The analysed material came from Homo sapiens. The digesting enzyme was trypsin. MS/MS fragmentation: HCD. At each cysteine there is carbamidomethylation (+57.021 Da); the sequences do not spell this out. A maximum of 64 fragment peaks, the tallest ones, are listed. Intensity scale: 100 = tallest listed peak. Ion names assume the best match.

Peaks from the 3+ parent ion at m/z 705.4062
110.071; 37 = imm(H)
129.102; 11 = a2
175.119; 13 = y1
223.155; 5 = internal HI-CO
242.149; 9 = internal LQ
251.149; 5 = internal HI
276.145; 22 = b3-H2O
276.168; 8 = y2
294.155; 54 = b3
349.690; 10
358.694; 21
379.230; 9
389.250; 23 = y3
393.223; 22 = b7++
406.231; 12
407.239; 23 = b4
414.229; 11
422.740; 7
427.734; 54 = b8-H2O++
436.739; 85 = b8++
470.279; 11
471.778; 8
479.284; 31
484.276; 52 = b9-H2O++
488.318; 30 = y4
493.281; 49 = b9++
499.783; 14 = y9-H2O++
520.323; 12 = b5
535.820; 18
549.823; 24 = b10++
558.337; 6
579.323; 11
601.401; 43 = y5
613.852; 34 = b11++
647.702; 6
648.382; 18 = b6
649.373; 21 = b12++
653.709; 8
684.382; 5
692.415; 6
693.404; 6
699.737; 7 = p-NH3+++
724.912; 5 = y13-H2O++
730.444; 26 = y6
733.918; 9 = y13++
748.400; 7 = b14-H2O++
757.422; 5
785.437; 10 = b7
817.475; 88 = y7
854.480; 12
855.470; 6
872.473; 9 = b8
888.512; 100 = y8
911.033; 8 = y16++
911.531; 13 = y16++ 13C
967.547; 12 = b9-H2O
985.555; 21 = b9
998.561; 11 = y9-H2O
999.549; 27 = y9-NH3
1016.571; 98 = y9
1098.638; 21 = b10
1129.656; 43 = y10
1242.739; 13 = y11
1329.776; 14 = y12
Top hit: GVHILQHSLIQASELVLTR (prob. 0.99)
Elemental formula: C94H160N28O27 | Precursor mass error: -1.9 ppm | Share of listed intensity explained: 85% | Cleavages seen: 16 of 18 | Protein match: KICSTOR complex protein kaptin (KPTN, Q9Y664) | Measured neutral mass: 2113.197 Da | Stretches of unproven order: G1-H3